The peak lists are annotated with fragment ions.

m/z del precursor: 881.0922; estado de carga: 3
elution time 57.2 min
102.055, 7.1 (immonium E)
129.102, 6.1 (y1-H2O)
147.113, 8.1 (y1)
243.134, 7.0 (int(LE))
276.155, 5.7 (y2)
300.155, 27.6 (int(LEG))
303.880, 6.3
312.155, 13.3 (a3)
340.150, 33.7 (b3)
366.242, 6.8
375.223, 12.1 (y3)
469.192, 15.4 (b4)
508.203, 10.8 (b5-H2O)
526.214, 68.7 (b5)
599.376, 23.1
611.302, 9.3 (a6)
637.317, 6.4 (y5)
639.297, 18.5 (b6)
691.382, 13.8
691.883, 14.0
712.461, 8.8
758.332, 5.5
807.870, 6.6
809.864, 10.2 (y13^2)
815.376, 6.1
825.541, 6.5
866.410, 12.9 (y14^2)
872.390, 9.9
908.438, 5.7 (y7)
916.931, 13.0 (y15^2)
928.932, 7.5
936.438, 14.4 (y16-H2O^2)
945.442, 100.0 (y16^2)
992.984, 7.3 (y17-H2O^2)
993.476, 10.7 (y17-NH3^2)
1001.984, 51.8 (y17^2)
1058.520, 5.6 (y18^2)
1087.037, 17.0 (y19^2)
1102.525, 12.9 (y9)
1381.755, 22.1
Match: [Gln->pyro-Glu]-QDLEGLIGTLC[Carbamidomethyl]DQIGHRDFDVEK (secure, 99%)
Backbone bonds with an ion: 14 of 22; Species: Homo sapiens

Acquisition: The sample derives from Homo sapiens. Recorded for this sample: material: right atrium biopsy; clinical group: mitral valve regurgitation; fraction: 1. The digest was prepared with trypsin. Fragmentation was carried out by HCD, with Q Exactive as the instrument.